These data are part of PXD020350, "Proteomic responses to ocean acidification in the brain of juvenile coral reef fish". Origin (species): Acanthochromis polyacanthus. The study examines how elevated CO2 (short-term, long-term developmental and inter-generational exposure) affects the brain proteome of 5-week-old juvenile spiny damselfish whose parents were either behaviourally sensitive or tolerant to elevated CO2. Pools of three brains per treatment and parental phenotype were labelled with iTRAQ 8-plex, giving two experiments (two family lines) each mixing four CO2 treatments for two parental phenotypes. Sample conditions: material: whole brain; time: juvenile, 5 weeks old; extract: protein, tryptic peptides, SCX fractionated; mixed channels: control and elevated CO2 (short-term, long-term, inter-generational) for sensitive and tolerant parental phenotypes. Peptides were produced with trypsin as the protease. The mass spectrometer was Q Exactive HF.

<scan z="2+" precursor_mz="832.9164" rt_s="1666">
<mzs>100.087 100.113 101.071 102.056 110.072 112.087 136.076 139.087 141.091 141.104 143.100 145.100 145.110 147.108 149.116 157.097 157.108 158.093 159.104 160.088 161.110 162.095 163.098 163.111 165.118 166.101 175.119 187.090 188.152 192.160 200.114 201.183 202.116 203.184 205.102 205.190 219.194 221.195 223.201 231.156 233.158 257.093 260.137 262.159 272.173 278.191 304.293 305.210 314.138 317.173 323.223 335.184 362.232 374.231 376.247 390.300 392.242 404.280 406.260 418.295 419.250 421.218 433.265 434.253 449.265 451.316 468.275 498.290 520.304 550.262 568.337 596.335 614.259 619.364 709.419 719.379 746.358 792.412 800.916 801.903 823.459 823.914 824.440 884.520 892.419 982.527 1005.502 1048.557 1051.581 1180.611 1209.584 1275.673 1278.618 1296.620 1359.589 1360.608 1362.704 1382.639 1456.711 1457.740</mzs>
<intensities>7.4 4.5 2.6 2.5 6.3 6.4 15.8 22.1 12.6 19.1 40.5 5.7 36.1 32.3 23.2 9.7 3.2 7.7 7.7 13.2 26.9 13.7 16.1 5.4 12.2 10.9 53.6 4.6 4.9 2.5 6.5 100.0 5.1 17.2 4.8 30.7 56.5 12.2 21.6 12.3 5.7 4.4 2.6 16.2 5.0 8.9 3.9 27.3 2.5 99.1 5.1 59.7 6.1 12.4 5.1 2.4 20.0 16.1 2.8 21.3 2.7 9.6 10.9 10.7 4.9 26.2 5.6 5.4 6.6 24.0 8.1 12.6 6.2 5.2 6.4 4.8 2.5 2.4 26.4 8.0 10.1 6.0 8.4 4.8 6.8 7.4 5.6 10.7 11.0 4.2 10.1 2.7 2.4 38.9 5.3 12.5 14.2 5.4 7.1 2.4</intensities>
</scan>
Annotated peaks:
* 175.119 = y1 +R
* 614.259 = y4 +EYM[Oxidation]
* 392.242 = b1 +[iTRAQ8plex]-S
* 449.265 = b2 +G
* 596.335 = b3 +F
* 709.419 = b4 +L
* 823.459 = b5 +N
* 1051.581 = b7 +ID
* 1180.611 = b8 +E
* 157.108 = y1-18
* 158.093 = y1-17
* 421.218 = y3-64
* 550.262 = y4-64
* 892.419 = y7-64
* 1005.502 = y8-64
* 1209.584 = y10-64
* 568.337 = a3
* 800.916 = precursor-64^2
* 823.914 = precursor-18^2
* 102.056 = imm(E)
* 112.087 = imm(R-17)
* 136.076 = imm(Y)
* 305.210 = intact tag
Leading candidate: [iTRAQ8plex]-SGFLNIDEYM[Oxidation]R [good]
Molecular formula: C66[13C]7H113N18[15N]O23S; Intensity explained: 21%; Backbone bonds with an ion: 8 of 10; Observed mass: 1663.818 Da